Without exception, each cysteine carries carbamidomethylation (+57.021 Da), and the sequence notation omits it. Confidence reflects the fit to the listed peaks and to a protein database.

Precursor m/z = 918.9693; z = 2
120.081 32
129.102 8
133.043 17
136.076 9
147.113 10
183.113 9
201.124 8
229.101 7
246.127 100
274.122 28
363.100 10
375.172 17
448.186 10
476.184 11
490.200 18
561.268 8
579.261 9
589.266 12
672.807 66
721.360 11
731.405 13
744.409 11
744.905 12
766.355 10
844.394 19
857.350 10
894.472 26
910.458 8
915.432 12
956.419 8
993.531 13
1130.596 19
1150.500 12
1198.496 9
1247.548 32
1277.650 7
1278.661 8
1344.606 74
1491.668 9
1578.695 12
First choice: DSFPIFHVYPTSSLAR [very likely, 90%]
Modified residues: none
Chemical formula: C86H125N21O24
Precursor mass error: +1.9 ppm
Backbone bonds with an ion: 6 of 15
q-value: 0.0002
Precursor neutral mass: 1835.924 Da
Residues whose order the peaks leave open: D1-F3, P4-I5, P10-R16
Fragment ions: Imm-F (120.081) | Imm-Y (136.076) | y7 (731.405) | y13(2+) (744.409) | y13(2+) M+1 (744.905) | b7 (844.394) | y8 (894.472) | precursor-17(2+) (910.458) | y9 (993.531) | y10 (1130.596) | y11 (1277.650) | y11 M+1 (1278.661)
Probably co-isolated: CLTDVCDSIISFPPGHVYDSETDK (3+), giving y1 (147.113) | b2 (274.122) | b3 (375.172) | b4 (490.200) | y5 (579.261) | b5 (589.266) | y7 (857.350) | y8 (956.419) | y10 (1150.500) | y11 (1247.548) | y12 (1344.606) | y13 (1491.668)

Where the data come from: The protein sample was treated with trypsin for digestion. Acquired with HCD fragmentation.